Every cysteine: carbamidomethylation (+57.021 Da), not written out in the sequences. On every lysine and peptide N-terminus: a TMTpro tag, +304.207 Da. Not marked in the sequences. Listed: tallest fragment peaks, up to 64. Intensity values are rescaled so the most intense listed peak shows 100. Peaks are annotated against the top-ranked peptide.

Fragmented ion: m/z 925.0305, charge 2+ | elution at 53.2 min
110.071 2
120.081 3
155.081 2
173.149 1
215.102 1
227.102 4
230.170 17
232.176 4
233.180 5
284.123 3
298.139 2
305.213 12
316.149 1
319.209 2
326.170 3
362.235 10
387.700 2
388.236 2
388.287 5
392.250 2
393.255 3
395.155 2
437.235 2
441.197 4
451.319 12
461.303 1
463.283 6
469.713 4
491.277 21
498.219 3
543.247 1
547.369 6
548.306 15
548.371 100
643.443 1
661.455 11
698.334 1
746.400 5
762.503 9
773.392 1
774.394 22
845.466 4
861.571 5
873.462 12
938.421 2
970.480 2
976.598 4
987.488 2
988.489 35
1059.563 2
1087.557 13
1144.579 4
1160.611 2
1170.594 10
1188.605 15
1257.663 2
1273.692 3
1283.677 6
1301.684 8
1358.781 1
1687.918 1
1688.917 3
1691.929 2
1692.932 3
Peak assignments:
451.319  y1
548.371  y2
661.455  y3
762.503  y4
861.571  y5
976.598  y6
1358.781  y10
362.235  b1
491.277  b2
774.394  b5
873.462  b6
988.489  b7
1087.557  b8
1188.605  b9
1301.684  b10
643.443  y3-H2O
970.480  b7-H2O
1170.594  b9-H2O
1283.677  b10-H2O
463.283  a2
746.400  a5
845.466  a6
1059.563  a8
1160.611  a9
1273.692  a10
155.081  internal-GP
215.102  internal-VD
227.102  internal-PE
284.123  internal-EGP
298.139  internal-DVT-H2O
316.149  internal-DVT
326.170  internal-PEV
441.197  internal-PEVD
305.213  intact tag
Suggested sequence: GEGPEVDVTLPK [99%]
Mods: only the fixed ones
Formula: C70[13C]14H139N15[15N]4O26
Error: -1.4 ppm
Share of listed intensity explained: 77%
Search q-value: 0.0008
Protein match: Neuroblast differentiation-associated protein AHNAK (AHNAK, Q09666)
Taxon: Homo sapiens
Observed mass: 1848.046 Da
Order not shown by the fragments: G3-E5

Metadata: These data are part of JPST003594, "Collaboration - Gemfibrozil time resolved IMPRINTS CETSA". organism=Homo sapiens. Sample details: strain: PC3; fraction: 5. enzyme=trypsin. These are HCD spectra acquired on Q Exactive.